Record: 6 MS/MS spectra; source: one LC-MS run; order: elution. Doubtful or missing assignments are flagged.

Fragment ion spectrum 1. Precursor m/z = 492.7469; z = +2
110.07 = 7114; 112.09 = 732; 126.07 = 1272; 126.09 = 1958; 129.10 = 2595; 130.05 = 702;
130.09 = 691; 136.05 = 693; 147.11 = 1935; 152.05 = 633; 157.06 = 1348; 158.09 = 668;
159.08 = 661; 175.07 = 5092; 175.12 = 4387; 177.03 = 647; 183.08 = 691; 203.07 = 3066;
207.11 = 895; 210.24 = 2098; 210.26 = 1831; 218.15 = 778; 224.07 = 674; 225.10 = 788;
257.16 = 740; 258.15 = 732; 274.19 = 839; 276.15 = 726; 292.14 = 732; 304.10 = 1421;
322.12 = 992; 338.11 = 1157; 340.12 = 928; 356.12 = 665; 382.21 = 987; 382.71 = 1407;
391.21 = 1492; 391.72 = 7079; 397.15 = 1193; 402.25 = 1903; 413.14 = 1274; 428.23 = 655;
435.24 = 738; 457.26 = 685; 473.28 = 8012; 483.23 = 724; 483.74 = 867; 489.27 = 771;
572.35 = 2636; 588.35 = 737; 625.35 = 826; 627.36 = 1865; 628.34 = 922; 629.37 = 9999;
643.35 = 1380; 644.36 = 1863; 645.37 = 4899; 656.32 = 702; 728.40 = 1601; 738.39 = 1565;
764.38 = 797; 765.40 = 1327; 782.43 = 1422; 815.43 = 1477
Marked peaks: y1 175.12 | y2 274.19 | y3 402.25 | y4 473.28 | y5 572.35 | y6 629.37 | y7 782.43 | y7++ 391.72 | y8++ 435.24 | b2 203.07 | b3 356.12 | b4 413.14 | y1-NH3 158.09 | y2-NH3 257.16 | y7-NH3 765.40 | b3-H2O 338.11 | a2 175.07 | precursor-H2O++ 483.74 | imm H 110.07 | imm R-NH3 112.09
Hits:
1) DSH(ox)GVAQVR, probability 65%
2) something unlisted, probability 35%

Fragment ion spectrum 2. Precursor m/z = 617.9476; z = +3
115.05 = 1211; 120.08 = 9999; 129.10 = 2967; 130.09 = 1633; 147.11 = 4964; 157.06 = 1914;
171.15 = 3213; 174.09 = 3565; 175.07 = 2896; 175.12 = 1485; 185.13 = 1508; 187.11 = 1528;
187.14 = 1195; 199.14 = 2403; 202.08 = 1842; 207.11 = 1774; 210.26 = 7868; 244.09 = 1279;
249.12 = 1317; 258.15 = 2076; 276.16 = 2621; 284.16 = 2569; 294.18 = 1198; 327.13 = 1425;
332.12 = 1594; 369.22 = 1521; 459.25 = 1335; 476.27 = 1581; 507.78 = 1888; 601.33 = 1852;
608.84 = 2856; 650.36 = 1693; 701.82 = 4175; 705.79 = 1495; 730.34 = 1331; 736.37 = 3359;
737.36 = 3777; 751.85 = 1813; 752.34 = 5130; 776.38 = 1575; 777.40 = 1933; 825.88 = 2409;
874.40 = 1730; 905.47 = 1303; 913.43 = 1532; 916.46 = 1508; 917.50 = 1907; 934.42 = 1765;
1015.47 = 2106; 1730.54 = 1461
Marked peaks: y1 147.11 | y2 276.16 | y4 476.27 | y7 776.38 | y8 913.43 | y12++ 701.82 | y13++ 752.34 | y14++ 825.88 | b2 202.08 | y1-H2O 129.10 | y1-NH3 130.09 | y2-H2O 258.15 | y4-NH3 459.25 | b3-NH3 332.12 | a2 174.09 | imm F 120.08
Hits:
1) NSFTC(cam)Q(deam)VTHEGNTVEK, probability 55%
2) NSFTC(cam)QVTHEGN(deam)TVEK, probability 20%
3) something unlisted, probability 25%

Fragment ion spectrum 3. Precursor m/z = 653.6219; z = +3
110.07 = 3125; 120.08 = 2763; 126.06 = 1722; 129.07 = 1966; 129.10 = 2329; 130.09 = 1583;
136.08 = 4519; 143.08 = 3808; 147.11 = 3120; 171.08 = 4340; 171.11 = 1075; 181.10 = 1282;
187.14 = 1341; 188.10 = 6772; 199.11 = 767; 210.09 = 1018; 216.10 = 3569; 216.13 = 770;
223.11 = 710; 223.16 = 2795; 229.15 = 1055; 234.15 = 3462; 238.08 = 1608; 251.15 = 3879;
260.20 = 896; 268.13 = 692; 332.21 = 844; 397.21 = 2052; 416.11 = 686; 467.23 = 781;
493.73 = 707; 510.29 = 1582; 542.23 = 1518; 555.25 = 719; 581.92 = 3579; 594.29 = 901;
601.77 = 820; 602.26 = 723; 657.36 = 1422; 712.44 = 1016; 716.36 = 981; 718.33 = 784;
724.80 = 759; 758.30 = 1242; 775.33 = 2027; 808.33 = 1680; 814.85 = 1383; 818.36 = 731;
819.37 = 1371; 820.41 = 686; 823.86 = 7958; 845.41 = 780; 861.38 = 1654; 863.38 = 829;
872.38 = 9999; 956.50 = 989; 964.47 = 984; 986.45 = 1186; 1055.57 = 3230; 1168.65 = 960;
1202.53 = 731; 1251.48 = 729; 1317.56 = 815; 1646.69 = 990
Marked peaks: y1 147.11 | y2 234.15 | y3 397.21 | y3++ 199.11 | y4 510.29 | y5 657.36 | y6 820.41 | y8 964.47 | y10 1202.53 | y10++ 601.77 | y11 1317.56 | y12++ 724.80 | y13++ 775.33 | y14 1646.69 | y14++ 823.86 | y15++ 872.38 | y15+++ 581.92 | b2 216.10 | y1-H2O 129.10 | y1-NH3 130.09 | y2-H2O 216.13 | y14-H2O++ 814.85 | y15-H2O++ 863.38 | a2 188.10 | internal-PPTMD 542.23 | imm F 120.08 | imm Y 136.08
Hits:
1) NTPPTMDTDGSYFLYSK and a sodium ion in place of a proton (+21.982 Da), position not fixed by the fragments, probability 90%

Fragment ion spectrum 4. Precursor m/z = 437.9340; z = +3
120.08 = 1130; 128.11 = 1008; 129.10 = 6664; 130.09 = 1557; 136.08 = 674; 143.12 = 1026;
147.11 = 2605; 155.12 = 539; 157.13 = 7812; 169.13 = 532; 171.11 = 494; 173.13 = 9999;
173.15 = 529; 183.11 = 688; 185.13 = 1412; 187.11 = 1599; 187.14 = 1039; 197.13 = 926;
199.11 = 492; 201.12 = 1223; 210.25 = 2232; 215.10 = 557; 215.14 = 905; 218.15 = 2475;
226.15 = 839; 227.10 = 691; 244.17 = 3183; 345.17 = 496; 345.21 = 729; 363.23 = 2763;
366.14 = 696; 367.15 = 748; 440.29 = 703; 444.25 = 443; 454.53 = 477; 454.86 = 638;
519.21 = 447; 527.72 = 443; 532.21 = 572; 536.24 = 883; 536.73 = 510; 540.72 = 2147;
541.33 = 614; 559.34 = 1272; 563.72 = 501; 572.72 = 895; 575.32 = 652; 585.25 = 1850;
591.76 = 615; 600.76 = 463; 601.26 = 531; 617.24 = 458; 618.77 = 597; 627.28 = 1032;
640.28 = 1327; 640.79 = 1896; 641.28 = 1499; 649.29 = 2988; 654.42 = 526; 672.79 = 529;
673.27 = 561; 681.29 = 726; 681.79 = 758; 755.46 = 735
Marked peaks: none
Hits: no reliable match

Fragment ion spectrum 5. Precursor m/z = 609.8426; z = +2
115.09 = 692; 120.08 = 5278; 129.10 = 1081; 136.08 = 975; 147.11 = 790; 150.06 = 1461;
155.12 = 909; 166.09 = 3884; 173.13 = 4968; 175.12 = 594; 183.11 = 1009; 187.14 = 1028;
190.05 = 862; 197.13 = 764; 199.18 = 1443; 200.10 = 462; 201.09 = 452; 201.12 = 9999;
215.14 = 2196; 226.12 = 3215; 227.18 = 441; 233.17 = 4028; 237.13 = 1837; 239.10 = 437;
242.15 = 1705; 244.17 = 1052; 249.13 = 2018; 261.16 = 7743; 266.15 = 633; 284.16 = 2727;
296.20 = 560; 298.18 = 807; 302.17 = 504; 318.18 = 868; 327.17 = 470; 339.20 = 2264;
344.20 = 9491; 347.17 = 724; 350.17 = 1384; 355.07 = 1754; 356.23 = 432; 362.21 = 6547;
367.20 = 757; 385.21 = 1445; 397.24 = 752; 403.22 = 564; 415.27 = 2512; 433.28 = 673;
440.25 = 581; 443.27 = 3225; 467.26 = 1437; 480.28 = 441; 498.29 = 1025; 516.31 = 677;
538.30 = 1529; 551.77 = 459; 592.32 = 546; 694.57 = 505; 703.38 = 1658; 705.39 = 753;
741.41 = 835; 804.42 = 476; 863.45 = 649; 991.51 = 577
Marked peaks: y1 166.09 | y2 237.13 | y6 703.38 | y7 804.42 | b2 201.12 | b3 302.17 | b5 516.31 | b7 741.41 | y3-H2O 347.17 | b2-H2O 183.11 | b3-H2O 284.16 | b4-H2O 397.24 | b5-H2O 498.29 | a2 173.13 | internal-TPQ 327.17 | internal-PQI 339.20 | internal-STIT 403.22 | internal-ITPQ 440.25 | internal-PQIQ 467.26 | internal-PQIQA 538.30 | imm F 120.08
Hits:
1) ISTITPQIQAF, probability 99%
Mass error: +4.1 ppm; Bond coverage: 7 of 10

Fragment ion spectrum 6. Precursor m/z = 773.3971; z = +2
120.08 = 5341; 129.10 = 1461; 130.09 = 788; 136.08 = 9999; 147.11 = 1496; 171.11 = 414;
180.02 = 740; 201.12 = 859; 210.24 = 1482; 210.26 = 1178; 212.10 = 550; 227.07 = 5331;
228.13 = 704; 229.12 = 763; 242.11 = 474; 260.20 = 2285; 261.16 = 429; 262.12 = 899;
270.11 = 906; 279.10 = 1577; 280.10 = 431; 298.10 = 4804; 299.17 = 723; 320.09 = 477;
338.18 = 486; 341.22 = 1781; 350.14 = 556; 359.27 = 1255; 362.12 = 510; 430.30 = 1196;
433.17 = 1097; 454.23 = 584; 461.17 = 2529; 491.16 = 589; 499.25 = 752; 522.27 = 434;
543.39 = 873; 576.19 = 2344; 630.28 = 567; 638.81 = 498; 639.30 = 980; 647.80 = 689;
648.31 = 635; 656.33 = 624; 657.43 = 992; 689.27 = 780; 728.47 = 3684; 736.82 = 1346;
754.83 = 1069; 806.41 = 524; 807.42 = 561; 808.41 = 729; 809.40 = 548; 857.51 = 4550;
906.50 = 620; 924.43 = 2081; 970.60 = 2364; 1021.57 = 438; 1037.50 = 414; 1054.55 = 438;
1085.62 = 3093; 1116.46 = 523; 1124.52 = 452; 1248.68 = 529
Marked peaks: y1 147.11 | y2 260.20 | y3 359.27 | y4 430.30 | y5 543.39 | y6 657.43 | y7 728.47 | y8 857.51 | y9 970.60 | y10 1085.62 | y11 1248.68 | b2 227.07 | b3 298.10 | b4 461.17 | b5 576.19 | b6 689.27 | y1-H2O 129.10 | y1-NH3 130.09 | b3-H2O 280.10 | a3 270.11 | a4 433.17 | internal-AV 171.11 | internal-DL-CO 201.12 | internal-NL 228.13 | internal-DL 229.12 | internal-YD 279.10 | internal-ANL 299.17 | internal-AYD 350.14 | imm Y 136.08
Hits:
1) EN(-nh3)AYDLEANLAVLK, probability 75%
2) something unlisted, probability 25%

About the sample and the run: The sample analysed here came from Homo sapiens. Proteins were digested with trypsin. Acquisition details: instrument LTQ Orbitrap, fragmentation HCD.